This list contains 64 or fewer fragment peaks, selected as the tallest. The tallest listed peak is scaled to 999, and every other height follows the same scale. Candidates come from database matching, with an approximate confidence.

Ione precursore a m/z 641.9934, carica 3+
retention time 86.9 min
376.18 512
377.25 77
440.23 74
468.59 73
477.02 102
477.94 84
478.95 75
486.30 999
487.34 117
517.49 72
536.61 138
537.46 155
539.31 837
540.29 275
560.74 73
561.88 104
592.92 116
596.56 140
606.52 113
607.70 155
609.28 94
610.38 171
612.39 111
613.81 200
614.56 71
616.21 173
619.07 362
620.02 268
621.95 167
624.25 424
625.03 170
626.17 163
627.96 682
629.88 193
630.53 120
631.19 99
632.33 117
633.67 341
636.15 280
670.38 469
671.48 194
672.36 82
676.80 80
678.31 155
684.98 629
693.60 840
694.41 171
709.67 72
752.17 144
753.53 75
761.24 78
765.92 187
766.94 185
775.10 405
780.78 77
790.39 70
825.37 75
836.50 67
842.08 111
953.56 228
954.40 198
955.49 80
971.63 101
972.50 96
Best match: LLDHMQNTPGFMYK[+229.1629] - 99%
Modifications: a TMT 6/10/11-plex tag on K14 | Theoretical neutral mass: 1922.9586 Da | Matched intensity: 45% | Bonds covered: 5 of 13 | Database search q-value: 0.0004 | Protein's organism: Homo sapiens | Order not shown by the fragments: L1-M5, Q6-T8, P9-F11
Interpreted peaks:
376.18	y1
377.25	y1 13C
486.30	y6²⁺
539.31	y2
540.29	y2 13C
610.38	b5
627.96	b11²⁺
636.15	parent-H2O³⁺
670.38	y3
671.48	y3 13C
693.60	b12²⁺
775.10	b13²⁺
953.56	b8 or y6-H2O
971.63	y6

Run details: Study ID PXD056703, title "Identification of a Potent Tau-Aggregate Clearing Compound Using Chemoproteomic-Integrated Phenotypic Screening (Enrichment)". Biological source: Homo sapiens. The sample: strain: SH-SY5Y; material: cell lysate; extract: streptavidin enrichment of probe-labelled proteins. The proteins had been digested by trypsin. The measurements used Orbitrap Fusion Lumos as the mass spectrometer and CID for fragmentation. MS2 resolution: low (0.5 m/z tolerance).